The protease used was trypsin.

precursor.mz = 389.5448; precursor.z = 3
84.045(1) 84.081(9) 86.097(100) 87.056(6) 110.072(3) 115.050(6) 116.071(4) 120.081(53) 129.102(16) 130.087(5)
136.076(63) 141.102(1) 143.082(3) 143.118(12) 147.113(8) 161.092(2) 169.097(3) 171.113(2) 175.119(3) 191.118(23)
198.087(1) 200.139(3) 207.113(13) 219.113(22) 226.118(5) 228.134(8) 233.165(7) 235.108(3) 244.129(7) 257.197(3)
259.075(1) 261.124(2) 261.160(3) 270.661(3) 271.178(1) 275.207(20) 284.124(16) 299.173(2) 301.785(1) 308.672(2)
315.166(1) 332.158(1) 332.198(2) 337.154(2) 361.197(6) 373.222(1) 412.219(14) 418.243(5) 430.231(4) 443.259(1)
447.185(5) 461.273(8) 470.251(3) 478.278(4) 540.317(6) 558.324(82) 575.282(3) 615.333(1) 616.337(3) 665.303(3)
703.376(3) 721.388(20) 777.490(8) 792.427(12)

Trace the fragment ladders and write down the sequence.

The 3+ precursor at m/z 389.5448 corresponds to a neutral mass of 1165.613 Da.

y series, read from the C-terminus, beginning at water plus a proton (19.018):
y1 147.113: +128.095 = K
y2 275.207: +128.094 = K
y? 461.273: +186.066 = a gap that may be W, or A + D, or E + G (this step gives no order)
y? 558.324: +97.051 = P
y? 721.388: +163.064 = Y
y? 792.427: +71.039 = A
What is left from the last y ion to MH+: 374.19 = an unread stretch

b series, N-terminal end first, starting from the mass of a proton (1.007):
b? 115.050: +114.043 = a gap consistent with N, or G + G
b? 228.134: +113.084 = L/I

Between the cleavages of b 228.134 and y 792.427, by the precursor mass: 147.07 = F

These steps get as far as [gap 114.043]LFAYP[gap 186.066]KK, leaving the gaps open. L stands for leucine or isoleucine, which have the same mass.

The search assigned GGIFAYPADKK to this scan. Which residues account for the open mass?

114.043: GG, 114.043 by calculation
186.066: AD, 186.064 by calculation
The whole peptide comes to 1165.613 Da, against 1165.613 measured.

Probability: 99%
Explained peaks: 147.113 is y1; 275.207 is y2; 461.273 is y4; 558.324 is y5; 721.388 is y6; 361.197 is y6(2+); 792.427 is y7; 470.251 is y8(2+); 115.050 is b2; 228.134 is b3; 129.102 is y1-H2O; 130.087 is y1-NH3; 257.197 is y2-H2O; 443.259 is y4-H2O; 540.317 is y5-H2O; 270.661 is y5-H2O(2+); 703.376 is y6-H2O; 87.056 is a2; 200.139 is a3; 141.102 is internal-PA-CO; 143.118 is internal-GI-CO; 169.097 is internal-PA; 171.113 is internal-GI; 191.118 is internal-FA-CO; 207.113 is internal-AY-CO; 219.113 is internal-FA; 233.165 is internal-IF-CO; 235.108 is internal-AY; 244.129 is internal-DK; 261.124 is internal-YP; 261.160 is internal-IF; 284.124 is internal-PAD; 315.166 is internal-ADK; 332.158 is internal-AYP; 332.198 is internal-IFA; 412.219 is internal-PADK; 447.185 is internal-YPAD; 84.081 is imm(K-NH3); 86.097 is imm(L/I); 120.081 is imm(F); 136.076 is imm(Y)